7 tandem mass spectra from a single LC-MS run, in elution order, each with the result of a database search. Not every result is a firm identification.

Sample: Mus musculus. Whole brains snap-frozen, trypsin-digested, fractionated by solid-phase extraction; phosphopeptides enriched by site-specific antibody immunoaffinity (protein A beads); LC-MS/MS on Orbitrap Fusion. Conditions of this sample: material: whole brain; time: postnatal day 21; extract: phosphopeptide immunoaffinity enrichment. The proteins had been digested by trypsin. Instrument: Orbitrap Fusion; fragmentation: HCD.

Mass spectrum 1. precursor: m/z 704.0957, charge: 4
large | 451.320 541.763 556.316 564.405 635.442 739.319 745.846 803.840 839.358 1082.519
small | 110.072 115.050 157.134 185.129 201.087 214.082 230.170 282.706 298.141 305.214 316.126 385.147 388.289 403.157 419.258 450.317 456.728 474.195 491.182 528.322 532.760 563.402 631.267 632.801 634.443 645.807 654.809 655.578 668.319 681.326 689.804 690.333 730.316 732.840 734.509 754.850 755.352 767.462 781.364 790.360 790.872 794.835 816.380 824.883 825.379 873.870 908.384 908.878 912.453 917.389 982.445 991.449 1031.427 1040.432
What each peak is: 451.320 y1 +K(tmtpro); 564.405 y2 +L; 282.706 y2++; 635.442 y3 +A; 734.509 y4 +V; 419.258 b1 +(tmtpro)-N; 556.316 b2 +H; 912.453 b6; 456.728 b6++; 739.319 b11++; 803.840 b12++ +E; 839.358 b13++ +A; 1040.432 b19++; 1082.519 b8-H3PO4; 541.763 b8-H3PO4++; 654.809 b10-H3PO4++; 690.333 b11-H3PO4++; 730.316 b11-H2O++; 754.850 b12-H3PO4++; 794.835 b12-H2O++; 873.870 b14-H2O++; 917.389 b15-H2O++; 991.449 b19-H3PO4++; 1031.427 b19-H2O++; 528.322 a2; 115.050 int GG; 157.134 int AL-CO; 185.129 int AL; 201.087 int EA; 298.141 int PEA; 110.072 imm. H; 305.214 intact tag; 755.352 b12-H3PO4++ 13C
Rank 1: (tmtpro)-NHPGSDTS(ph)PEAEASSGGGGVALK(tmtpro), probable; (tmtpro)-NHPGSDT(ph)SPEAEASSGGGGVALK(tmtpro), outside chance
The site of the modification is ambiguous.
Organism: Mus musculus; Precursor neutral mass: 2812.354 Da

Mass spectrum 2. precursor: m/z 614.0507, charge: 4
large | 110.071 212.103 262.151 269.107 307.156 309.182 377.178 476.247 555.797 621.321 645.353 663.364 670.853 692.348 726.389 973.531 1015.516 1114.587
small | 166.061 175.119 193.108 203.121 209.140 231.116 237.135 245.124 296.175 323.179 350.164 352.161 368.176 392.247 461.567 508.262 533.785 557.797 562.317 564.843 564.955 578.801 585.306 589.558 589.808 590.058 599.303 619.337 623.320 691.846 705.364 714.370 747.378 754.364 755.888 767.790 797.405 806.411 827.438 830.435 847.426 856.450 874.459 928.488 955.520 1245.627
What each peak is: 175.119 y1 +R; 262.151 y2 +S; 377.178 y3 +D; 476.247 y4 +V; 307.156 y5++ +H; 726.389 y6 +L; 827.438 y7 +T; 928.488 y8 +T; 1015.516 y9 +S; 508.262 y9++; 1114.587 y10 +V; 557.797 y10++; 1245.627 y11 +M; 623.320 y11++; 691.846 y12++ +H; 461.567 y12+++; 564.955 y15+++ +PNV; 392.247 b1 +(tmtpro)-S; 245.124 y2-NH3; 562.317 b3-H3PO4; 663.364 b4-H3PO4; 874.459 b6-H3PO4; 973.531 b7-H3PO4; 555.797 b8-H3PO4++; 621.321 b9-H3PO4++; 670.853 b10-H3PO4++; 714.370 b11-H3PO4++; 589.558 prec-H3PO4++++; 203.121 int MV-CO; 209.140 int VH-CO; 212.103 int PN; 231.116 int MV; 237.135 int VH; 269.107 int HM; 352.161 int HVD; 368.176 int VHM; 110.071 imm. H; 589.808 prec-H3PO4++++ 13C; 590.058 prec-H3PO4++++ 13C2; 692.348 y12++ 13C
Rank 1: (tmtpro)-STS(ph)TPNVHMVSTTLHVDSR, uncertain; (tmtpro)-STST(ph)PNVHMVSTTLHVDSR, outside chance; (tmtpro)-ST(ph)STPNVHMVSTTLHVDSR, outside chance
The site of the modification is ambiguous.
Organism: Mus musculus; Precursor neutral mass: 2452.174 Da

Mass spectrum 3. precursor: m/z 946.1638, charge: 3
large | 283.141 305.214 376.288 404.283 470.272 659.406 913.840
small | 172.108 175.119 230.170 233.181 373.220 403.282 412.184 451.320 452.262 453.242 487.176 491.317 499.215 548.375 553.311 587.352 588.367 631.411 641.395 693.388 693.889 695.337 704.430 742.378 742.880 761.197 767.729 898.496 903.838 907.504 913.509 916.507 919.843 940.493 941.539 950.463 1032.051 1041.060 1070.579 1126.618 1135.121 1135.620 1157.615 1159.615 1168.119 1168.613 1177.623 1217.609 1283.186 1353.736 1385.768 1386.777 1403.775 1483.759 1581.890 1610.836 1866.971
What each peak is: 175.119 y1 +R; 373.220 y3 +PT; 470.272 y4 +P; 1483.759 y10; 742.378 y10++; 404.283 b1 +(tmtpro)-V; 588.367 b3 +PS; 659.406 b4 +A; 941.539 b7 +PGQ; 1070.579 b8 +E; 1157.615 b9 +S; 1353.736 b11 +PV; 452.262 y4-H2O; 453.242 y4-NH3; 553.311 y5-H3PO4; 587.352 y8-H3PO4++; 1385.768 y10-H3PO4; 693.388 y10-H3PO4++; 1581.890 y12-H3PO4; 1168.119 y20-H3PO4++; 641.395 b4-H2O; 1135.121 b17-H3PO4++; 376.288 a1; 631.411 a4; 913.509 prec-H3PO4+++; 940.493 prec-NH3+++; 283.141 int PGQ; 412.184 int PGQE; 499.215 int PGQES; 305.214 intact tag; 693.889 y10-H3PO4++ 13C; 742.880 y10++ 13C; 1135.620 b17-H3PO4++ 13C; 1168.613 y20-H3PO4++ 13C; 1386.777 y10-H3PO4 13C
Rank 1: (tmtpro)-VPSAPGQESPVPDTK(tmtpro)ST(ph)PPTR, probable; (tmtpro)-VPSAPGQESPVPDTK(tmtpro)S(ph)TPPTR, outside chance; (tmtpro)-VPSAPGQESPVPDT(ph)K(tmtpro)STPPTR, outside chance
The site of the modification is ambiguous.
Organism: Mus musculus; Precursor neutral mass: 2835.470 Da

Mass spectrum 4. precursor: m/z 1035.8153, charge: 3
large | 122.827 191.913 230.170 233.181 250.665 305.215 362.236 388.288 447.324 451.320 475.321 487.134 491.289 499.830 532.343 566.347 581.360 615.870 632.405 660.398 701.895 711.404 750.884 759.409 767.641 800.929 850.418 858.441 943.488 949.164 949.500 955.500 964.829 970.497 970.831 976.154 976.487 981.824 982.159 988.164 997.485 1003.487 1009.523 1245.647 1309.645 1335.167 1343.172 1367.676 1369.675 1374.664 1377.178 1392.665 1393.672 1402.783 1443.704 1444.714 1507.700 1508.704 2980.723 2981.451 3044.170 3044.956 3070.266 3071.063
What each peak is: 451.320 y1 +K(tmtpro); 566.347 y2 +D; 499.830 y3++ +K(tmtpro); 581.360 y4++ +Y; 750.884 y7++ +GDS(ph); 362.236 b1 +(tmtpro)-G; 475.321 b2 +L; 532.343 b3 +G; 660.398 b4 +Q; 1009.523 b7 +M(ox)TT; 1309.645 b10 +NAD; 615.870 y5-H3PO4++; 1402.783 y7-H3PO4; 701.895 y7-H3PO4++; 759.409 y8-H3PO4++; 1245.647 b10-CH4SO; 1392.665 b11-H3PO4; 1507.700 b12-H3PO4; 447.324 a2; 632.405 a4; 711.404 int YK(tmtpro)D; 305.215 intact tag; 1393.672 b11-H3PO4 13C; 1508.704 b12-H3PO4 13C
Rank 1: (tmtpro)-GLGQM(ox)TTNADT(ph)DGDS(ph)YK(tmtpro)DK(tmtpro), probable; (tmtpro)-GLGQM(ox)T(ph)TNADTDGDS(ph)YK(tmtpro)DK(tmtpro), outside chance
The site of the modification is ambiguous.
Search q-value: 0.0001; Organism: Mus musculus; Precursor neutral mass: 3104.424 Da

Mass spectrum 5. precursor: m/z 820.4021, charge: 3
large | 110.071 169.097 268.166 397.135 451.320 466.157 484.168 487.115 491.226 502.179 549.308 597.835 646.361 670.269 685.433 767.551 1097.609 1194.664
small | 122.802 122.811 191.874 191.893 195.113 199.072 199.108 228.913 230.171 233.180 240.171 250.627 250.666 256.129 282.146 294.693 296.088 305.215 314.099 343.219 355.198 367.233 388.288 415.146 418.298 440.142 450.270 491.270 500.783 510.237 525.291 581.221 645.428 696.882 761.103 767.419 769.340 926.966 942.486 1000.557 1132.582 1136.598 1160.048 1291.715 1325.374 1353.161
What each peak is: 451.320 y1 +K(tmtpro); 294.693 y2++ +H; 685.433 y3 +P; 343.219 y3++; 1000.557 y6 +PSM; 500.783 y6++; 1097.609 y7 +P; 549.308 y7++; 1194.664 y8 +P; 597.835 y8++; 1291.715 y9 +P; 646.361 y9++; 696.882 y10++ +T; 199.072 b2-H3PO4; 314.099 b3-H3PO4; 415.146 b4-H3PO4; 502.179 b5-H3PO4; 670.269 b7-H3PO4; 769.340 b8-H3PO4; 169.097 int PA; 195.113 int PP; 199.108 int TP; 256.129 int SPA; 268.166 int PAV; 282.146 int PPS; 355.198 int SPAV; 367.233 int PAVV; 510.237 int PPPSM; 110.071 imm. H; 305.215 intact tag
Rank 1: (ac)-S(ph)SDTSPAVVTTPPPPSMPHK(tmtpro), uncertain; (ac)-SSDTS(ph)PAVVTTPPPPSMPHK(tmtpro), outside chance; (ac)-SS(ph)DTSPAVVTTPPPPSMPHK(tmtpro), outside chance; (ac)-SSDT(ph)SPAVVTTPPPPSMPHK(tmtpro), outside chance
The site of the modification is ambiguous.
Organism: Mus musculus; Precursor neutral mass: 2458.184 Da

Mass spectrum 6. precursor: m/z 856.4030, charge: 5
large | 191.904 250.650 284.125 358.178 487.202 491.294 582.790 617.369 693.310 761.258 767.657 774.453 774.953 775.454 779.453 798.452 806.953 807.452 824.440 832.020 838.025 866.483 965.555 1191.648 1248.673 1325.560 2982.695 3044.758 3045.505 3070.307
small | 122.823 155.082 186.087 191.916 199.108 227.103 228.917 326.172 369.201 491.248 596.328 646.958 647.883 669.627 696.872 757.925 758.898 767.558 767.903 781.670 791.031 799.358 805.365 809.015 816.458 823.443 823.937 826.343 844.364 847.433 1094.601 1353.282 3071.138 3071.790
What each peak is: 369.201 y3 +HGR; 779.453 y7; 866.483 y8 +S; 965.555 y9 +V; 1094.601 y10 +E; 1191.648 y11 +P; 596.328 y11++; 1248.673 y12 +G; 358.178 b3++ +(tmtpro)-SRS(ph); 799.358 b11++; 617.369 b3-H3PO4; 582.790 b8-H3PO4++; 3070.307 b26-NH3; 284.125 int GPE; 326.172 int PEV
Rank 1: (tmtpro)-SRS(ph)PPSVS(ph)PTHDPQSAMDTSLQGAMGPEVSPLTVHGR, uncertain; (tmtpro)-S(ph)RSPPSVS(ph)PTHDPQSAMDTSLQGAMGPEVSPLTVHGR, outside chance; (tmtpro)-SRS(ph)PPS(ph)VSPTHDPQSAMDTSLQGAMGPEVSPLTVHGR, outside chance
The site of the modification is ambiguous.
Precursor neutral mass: 4276.979 Da

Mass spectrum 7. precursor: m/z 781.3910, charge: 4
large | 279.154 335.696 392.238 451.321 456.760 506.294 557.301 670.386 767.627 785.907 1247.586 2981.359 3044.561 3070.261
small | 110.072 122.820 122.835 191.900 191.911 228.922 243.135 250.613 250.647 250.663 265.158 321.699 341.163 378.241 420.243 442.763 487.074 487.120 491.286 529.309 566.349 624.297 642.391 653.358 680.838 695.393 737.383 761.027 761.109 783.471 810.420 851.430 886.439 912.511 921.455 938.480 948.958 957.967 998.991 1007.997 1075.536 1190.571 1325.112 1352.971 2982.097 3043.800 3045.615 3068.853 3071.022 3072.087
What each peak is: 451.321 y1 +K(tmtpro); 566.349 y2 +D; 695.393 y3 +E; 810.420 y4 +D; 938.480 y5 +Q; 1075.536 y6 +H; 1190.571 y7 +D; 1247.586 y8 +G; 624.297 y8++; 680.838 y9++ +I; 737.383 y10++ +L; 785.907 y11++ +P; 851.430 y12++ +M; 420.243 b1 +(tmtpro)-D; 557.301 b2 +H; 279.154 b2++; 670.386 b3 +I; 335.696 b3++; 783.471 b4 +I; 392.238 b4++; 912.511 b5 +E; 456.760 b5++; 506.294 b6++ +V; 921.455 y5-NH3; 957.967 y15-H3PO4++; 529.309 a2; 642.391 a3; 243.135 int IE; 110.072 imm. H
Rank 1: (tmtpro)-DHIIEVVGSS(ph)MPLIGDHQDEDK(tmtpro), uncertain; (tmtpro)-DHIIEVVGS(ph)SMPLIGDHQDEDK(tmtpro), uncertain
The site of the modification is ambiguous.
Organism: Mus musculus; Precursor neutral mass: 3121.535 Da